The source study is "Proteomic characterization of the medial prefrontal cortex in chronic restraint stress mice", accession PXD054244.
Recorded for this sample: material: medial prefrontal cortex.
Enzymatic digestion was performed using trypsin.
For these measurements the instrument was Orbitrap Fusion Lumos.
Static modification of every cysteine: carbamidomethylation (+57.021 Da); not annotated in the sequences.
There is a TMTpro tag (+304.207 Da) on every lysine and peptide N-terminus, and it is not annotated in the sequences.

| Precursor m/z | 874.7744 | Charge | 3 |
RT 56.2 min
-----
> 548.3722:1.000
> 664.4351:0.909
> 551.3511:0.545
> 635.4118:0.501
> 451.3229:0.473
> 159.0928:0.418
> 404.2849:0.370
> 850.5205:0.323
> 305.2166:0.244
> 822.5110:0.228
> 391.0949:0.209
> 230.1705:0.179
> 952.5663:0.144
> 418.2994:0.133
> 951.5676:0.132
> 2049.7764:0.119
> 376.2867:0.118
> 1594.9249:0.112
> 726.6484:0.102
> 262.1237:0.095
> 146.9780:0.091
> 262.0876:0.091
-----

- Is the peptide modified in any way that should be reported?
  None to report.

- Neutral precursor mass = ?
  M = (m/z − 1.00728) × 3 = 2621.301 Da.

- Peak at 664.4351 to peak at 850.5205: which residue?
  That is a gap of 186.0854, so it matches tryptophan (W) (residue mass 186.0793).

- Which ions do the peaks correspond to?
  y1	451.3229
y2	548.3722
y3	635.4118
b1	404.2849
b2	551.3511
b3	664.4351
b4	850.5205
b5	951.5676
a1	376.2867
internal TC	262.0876
internal CDD	391.0949
imm. W	159.0928
whole tag	305.2166
b5 13C	952.5663

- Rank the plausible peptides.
  VFIWTCDDASGNMWSPK
Confidence in the match: 0.99

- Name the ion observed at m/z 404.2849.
  Peak at m/z 404.2849, assigned b1: the first residue (V), charge 1+.

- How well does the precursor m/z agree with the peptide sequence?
  The calculated value is m/z 874.7707, and the resulting error is +4.2 ppm.

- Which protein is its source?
  Protein SEC13 homolog (Sec13, Q9D1M0), residues 240 to 256.